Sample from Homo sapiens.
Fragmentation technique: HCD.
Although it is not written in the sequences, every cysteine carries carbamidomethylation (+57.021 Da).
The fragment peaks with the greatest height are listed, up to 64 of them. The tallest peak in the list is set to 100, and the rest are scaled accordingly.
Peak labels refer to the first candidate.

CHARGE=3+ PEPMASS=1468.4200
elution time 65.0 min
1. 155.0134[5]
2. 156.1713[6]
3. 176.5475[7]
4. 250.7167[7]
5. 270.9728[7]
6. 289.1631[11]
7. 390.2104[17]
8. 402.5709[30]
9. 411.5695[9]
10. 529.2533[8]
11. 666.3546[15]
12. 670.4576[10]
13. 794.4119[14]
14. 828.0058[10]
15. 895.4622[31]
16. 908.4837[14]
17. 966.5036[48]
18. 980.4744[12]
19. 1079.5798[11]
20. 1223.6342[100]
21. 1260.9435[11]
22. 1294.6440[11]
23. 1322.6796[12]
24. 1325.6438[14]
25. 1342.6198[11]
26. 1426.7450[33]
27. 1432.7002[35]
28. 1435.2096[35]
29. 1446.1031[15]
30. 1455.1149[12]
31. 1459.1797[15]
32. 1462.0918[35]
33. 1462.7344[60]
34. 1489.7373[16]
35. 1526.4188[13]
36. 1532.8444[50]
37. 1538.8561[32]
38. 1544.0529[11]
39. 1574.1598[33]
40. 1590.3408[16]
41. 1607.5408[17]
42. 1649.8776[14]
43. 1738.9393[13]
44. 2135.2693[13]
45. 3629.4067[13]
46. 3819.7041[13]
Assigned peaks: y2 +NR 289.1631; y3 +T 390.2104; y5 +YL 666.3546; y6 +Q 794.4119; y7 +T 895.4622; y8 +A 966.5036; y9 +I 1079.5798; y11 +GS 1223.6342; y14 +PLV 1532.8444; y17²⁺ +PAD 908.4837; b23²⁺ 1294.6440; parent-NH3³⁺ 1462.7344
Top candidate: NWSPALTISKVLLSICSLLTDCN[Deamidated]PADPLVGSIATQYLTNR (confidence 0.55); or N[Deamidated]WSPALTISKVLLSICSLLTDCNPADPLVGSIATQYLTNR (confidence 0.30); or NWSPALTISKVLLSICSLLTDCNPADPLVGSIATQYLTNR at M+1 (confidence 0.05)
Protein's organism: Homo sapiens